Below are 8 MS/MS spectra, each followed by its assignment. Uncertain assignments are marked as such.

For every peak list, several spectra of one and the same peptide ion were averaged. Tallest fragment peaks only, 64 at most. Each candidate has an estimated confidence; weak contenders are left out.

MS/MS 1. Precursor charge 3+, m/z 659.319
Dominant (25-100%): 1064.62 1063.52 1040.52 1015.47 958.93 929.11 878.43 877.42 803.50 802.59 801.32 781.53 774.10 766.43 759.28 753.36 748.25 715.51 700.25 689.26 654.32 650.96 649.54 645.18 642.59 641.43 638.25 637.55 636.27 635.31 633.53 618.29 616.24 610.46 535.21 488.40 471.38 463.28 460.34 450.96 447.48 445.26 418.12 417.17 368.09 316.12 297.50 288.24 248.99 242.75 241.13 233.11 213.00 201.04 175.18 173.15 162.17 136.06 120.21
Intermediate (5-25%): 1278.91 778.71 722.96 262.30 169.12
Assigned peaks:
y1	175.18
y2	288.24
y3	417.17
y4	488.40
y5	635.31
y6	748.25
y7	877.42
y9	1063.52
b2	201.04
b7	766.43
a2	173.15
Imm-F	120.21
Imm-Y	136.06
Possible peptides:
- AEYSPAFFGEELFAELR, probability 99%
Chemical formula: C93H130N20O28 | Source protein: D-2-hydroxyglutarate dehydrogenase (ydiJ, P77748) | Location: 506-522

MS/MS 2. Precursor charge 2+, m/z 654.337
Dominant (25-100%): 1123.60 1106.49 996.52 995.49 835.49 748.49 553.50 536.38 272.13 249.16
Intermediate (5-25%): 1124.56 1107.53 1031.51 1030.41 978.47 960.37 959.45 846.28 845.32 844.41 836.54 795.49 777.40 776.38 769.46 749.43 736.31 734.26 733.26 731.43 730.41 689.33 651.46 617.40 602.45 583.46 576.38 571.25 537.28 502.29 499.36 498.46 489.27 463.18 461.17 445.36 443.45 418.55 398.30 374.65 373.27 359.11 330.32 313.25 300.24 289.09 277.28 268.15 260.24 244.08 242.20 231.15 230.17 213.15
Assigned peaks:
y2	260.24
y3	373.27
y4	536.38
y5	651.46
y6	748.49
y7	835.49
y8	995.49
y8++	498.46
y9	1123.60
b3	313.25
y2-H2O	242.20
y6-H2O	730.41
y8-NH3	978.47
y9-H2O++	553.50
b9-H2O	1030.41
y4 isotope	537.28
y6 isotope	749.43
y7 isotope	836.54
y8 isotope	996.52
y9 isotope	1124.56
Possible peptides:
- ALQC[+57.0215]SPDYLLK, probability 99%
Chemical formula: C58H94N14O18S

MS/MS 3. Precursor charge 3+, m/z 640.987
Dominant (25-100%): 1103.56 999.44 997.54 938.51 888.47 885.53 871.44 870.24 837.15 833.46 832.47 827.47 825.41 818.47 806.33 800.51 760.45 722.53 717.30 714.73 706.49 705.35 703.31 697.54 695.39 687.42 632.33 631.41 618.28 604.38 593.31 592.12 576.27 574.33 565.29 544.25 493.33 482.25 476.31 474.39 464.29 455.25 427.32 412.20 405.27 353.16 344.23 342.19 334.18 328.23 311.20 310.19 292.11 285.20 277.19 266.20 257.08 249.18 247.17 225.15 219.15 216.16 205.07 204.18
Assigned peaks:
y4	544.25
y5	631.41
y6	760.45
y7	888.47
y9	1103.56
b2	277.19
b3	405.27
b4	476.31
b5	604.38
b6	705.35
b7	818.47
b6-H2O++	344.23
a2	249.18
Possible peptides:
- LYQAQTLSQQESHQLF, probability 99%
Chemical formula: C85H129N23O28 | Source protein: Bifunctional protein TrpGD (trpGD, P00904) | Location: 207-222

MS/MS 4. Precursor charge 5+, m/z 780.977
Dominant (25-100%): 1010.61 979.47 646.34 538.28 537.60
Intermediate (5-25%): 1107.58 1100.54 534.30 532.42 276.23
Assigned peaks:
y5	532.42
y6	646.34
y9	979.47
y10	1107.58
Possible peptides:
- HKGTLGVDYKPGNWTFNLNSDFQSSQFADNANTVK, probability 60%

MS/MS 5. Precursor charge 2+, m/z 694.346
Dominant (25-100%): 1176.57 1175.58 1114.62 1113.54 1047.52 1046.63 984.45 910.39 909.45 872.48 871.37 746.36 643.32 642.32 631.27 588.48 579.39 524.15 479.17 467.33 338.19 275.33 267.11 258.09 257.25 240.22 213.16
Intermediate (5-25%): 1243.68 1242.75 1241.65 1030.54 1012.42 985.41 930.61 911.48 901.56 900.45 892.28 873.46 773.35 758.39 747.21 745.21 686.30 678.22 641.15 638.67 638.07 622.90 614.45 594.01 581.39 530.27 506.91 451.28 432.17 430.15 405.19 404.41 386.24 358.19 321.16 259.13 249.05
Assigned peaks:
y2	275.33
y5	631.27
y6	746.36
y7	909.45
y8	1046.63
y9	1175.58
y9++	588.48
y10++	638.07
b2	213.16
b4	479.17
b5	642.32
b7	871.37
b8	984.45
b9	1113.54
b10	1241.65
y2-H2O	257.25
y3-H2O	386.24
a4	451.28
y6 isotope	747.21
b7 isotope	872.48
y7 isotope	910.39
b8 isotope	985.41
y8 isotope	1047.52
b9 isotope	1114.62
y9 isotope	1176.57
Possible peptides:
- LVEHYDNIEQK, probability 99%
Chemical formula: C61H94N16O21 | Source protein: Proline/betaine transporter (proP, P0C0L7) | Location: 463-473

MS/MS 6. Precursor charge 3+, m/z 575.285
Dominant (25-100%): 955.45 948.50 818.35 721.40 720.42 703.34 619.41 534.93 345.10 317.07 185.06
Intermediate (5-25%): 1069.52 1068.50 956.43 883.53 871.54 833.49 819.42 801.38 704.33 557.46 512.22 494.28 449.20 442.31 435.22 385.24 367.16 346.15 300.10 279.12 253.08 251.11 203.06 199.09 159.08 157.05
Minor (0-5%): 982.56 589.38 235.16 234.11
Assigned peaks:
y5	703.34
y6	818.35
y7	955.45
y8	1068.50
y8++	534.93
b3	345.10
b5++	279.12
y1-H2O	157.05
y6-NH3	801.38
a2	203.06
a3	317.07
b7++ or y3-H2O	385.24
y5 isotope	704.33
y6 isotope	819.42
y7 isotope	956.43
y8 isotope	1069.52
Possible peptides:
- DDNLVVLHDHYLDR, probability 90%
Chemical formula: C75H114N22O25 | Source protein: Glycerophosphodiester phosphodiesterase, periplasmic (glpQ, P09394) | Location: 71-84

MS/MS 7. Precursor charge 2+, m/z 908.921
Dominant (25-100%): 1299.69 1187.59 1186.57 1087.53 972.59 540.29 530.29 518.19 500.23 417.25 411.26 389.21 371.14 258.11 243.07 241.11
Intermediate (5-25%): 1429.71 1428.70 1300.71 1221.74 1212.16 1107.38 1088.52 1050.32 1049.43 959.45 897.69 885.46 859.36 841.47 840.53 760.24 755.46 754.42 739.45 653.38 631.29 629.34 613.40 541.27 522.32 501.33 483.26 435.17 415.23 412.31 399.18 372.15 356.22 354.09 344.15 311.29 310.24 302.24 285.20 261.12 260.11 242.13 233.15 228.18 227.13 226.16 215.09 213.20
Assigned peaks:
y2	310.24
y3	411.26
y4	540.29
y5	653.38
y6	754.42
y7	885.46
y8	972.59
y9	1087.53
y10	1186.57
y11	1299.69
y12	1428.70
b2	261.12
b3	389.21
b4	518.19
b5	631.29
y4-H2O	522.32
b2-H2O	243.07
b3-H2O	371.14
b4-H2O	500.23
a2	233.15
b4-H2O isotope	501.33
y4 isotope	541.27
y9 isotope	1088.52
y10 isotope	1187.59
y11 isotope	1300.71
y12 isotope	1429.71
Possible peptides:
- EMQEIVDSMTIETYK, probability 99%
Chemical formula: C77H125N17O29S2 | Source protein: Beta-1,6-galactofuranosyltransferase WbbI (wbbI, P37749) | Location: 283-297

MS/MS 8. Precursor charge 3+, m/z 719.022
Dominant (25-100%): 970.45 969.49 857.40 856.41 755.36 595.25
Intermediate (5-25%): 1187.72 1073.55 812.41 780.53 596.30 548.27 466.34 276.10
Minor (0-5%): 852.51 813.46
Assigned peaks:
y4	466.34
y5	595.25
y6	755.36
y7	856.41
y8	969.49
b2	276.10
b9	1073.55
y5 isotope	596.30
y7 isotope	857.40
y8 isotope	970.45
Possible peptides:
- M[+15.9949]QTQKPTLELLTC[+57.0215]EGAYR, probability 90%
Chemical formula: C91H151N25O31S2 | Source protein: Anthranilate synthase component 1 (trpE, P00895) | Location: 1-18

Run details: The sample originates from Escherichia coli. Fragmentation used: HCD. Fragment m/z values are accurate only to about 0.5.